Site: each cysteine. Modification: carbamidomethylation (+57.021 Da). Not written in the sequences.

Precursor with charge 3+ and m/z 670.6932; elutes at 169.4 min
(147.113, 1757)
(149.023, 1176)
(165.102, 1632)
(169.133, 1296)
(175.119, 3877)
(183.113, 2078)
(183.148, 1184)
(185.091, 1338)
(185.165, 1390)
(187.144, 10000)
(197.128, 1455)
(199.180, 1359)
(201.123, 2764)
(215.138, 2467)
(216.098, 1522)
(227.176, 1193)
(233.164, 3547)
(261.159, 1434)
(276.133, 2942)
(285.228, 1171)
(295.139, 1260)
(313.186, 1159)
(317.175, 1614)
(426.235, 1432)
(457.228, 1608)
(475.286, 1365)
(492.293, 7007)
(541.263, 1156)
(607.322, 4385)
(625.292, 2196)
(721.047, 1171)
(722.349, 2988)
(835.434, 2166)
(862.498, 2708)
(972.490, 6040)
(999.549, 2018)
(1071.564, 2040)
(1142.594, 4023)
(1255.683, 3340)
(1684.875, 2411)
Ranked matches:
- TLDPSQIIAVHIDN(+0.98)GFLR (99%)
Precursor error: -0.2 ppm
Intensity explained: 63%
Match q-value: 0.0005
Source protein: GMP synthase (glutamine-hydrolyzing) (G4M0Y0)
Position in protein: 235-252
Ions assigned:
  175.119 y1
  185.091 int(PS)
  187.144 a2
  197.128 b2-H2O
  199.180 int(II-CO)
  215.138 b2
  216.098 int(SQ)
  227.176 int(II)
  233.164 int(FL-CO)
  261.159 int(FL)
  426.235 int(PSQI)
  492.293 y4
  607.322 y5
  722.349 y6
  835.434 y7
  972.490 y8
  1071.564 y9
  1142.594 y10
  1255.683 y11

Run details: Taxon: Schistosoma mansoni. Conditions of this sample: material: male head; time: adult, 45 days after mouse infection; sex: male. Digest: trypsin.